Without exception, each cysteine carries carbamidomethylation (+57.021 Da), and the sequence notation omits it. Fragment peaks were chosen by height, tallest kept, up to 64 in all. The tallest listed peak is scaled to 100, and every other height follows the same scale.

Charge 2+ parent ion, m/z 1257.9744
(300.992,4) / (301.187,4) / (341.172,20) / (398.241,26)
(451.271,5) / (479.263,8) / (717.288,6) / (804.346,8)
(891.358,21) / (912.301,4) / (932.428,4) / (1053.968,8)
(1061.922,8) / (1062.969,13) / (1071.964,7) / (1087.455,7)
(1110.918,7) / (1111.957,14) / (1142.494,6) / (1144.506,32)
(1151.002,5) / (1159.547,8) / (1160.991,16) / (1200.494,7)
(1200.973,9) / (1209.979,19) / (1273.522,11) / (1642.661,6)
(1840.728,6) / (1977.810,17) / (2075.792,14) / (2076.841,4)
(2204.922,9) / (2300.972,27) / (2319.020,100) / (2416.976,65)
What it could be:
* DLLHS[Phospho]EGS[Phospho]ENEGPVSSSSSDCR[Label:13C(6)] (good, 90%)
Modifications: phosphorylation on S5, phosphorylation on S8 and a heavy SILAC label on R22 | Theoretical neutral mass: 2513.9351 Da | Mass error: -0.3 ppm | Matched intensity: 23% | Cleavages seen: 6 of 21 | From protein: Serine/threonine-protein phosphatase 4 regulatory subunit 2 (PPP4R2, Q9NY27) | Neutral mass: 2513.934 Da | Order not shown by the fragments: D1-H4, S5-N10, G12-V14, S17-D20, C21-R22
Matched peaks:
- y2, 341.172
- b4, 479.263
- y6, 717.288
- y8, 891.358
- y11, 1144.506
- y12, 1273.522
- y16-98, 1642.661
- y19-98, 2075.792
- b20-98, 2076.841

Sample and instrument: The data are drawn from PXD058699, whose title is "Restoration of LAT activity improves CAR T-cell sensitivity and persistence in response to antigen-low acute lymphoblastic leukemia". In terms of species, the sample is from Homo sapiens. The proteins underwent trypsin digestion. Source instrument: Q Exactive HF-X. Fragments with a clear isotope pattern were recalculated as singly charged ions.